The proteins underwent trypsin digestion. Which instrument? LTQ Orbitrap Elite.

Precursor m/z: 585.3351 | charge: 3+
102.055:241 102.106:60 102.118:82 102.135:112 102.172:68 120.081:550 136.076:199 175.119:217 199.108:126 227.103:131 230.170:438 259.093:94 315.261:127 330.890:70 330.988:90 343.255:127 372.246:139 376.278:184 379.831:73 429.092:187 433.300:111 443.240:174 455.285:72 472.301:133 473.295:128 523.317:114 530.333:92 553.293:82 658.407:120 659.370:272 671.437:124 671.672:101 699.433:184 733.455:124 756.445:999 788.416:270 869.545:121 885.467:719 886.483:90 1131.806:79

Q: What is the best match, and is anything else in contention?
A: (tmt)-LENLGIPEEELLR
Probability: 99%

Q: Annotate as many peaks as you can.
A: b5 = 756.445; y7 = 885.467; whole tag = 230.170; y5 = 659.370; y6 = 788.416; imm(E) = 102.055; y1 = 175.119; b4 = 699.433; y7(2+) = 443.240; b2 = 472.301; int. PE = 227.103; b1 = 343.255; a1 = 315.261; int. PE-CO = 199.108; b6 = 869.545; int. EE = 259.093; y4 = 530.333

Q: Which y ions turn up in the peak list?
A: y1, y4, y5, y6 and y7.

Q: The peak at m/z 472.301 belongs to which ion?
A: The signal at m/z 472.301 is annotated b2: the first 2 residues (LE), charge 1+.

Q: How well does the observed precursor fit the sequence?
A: From the calculated m/z, 585.3348, an error of +0.6 ppm follows.

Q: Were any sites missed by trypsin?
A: No missed sites.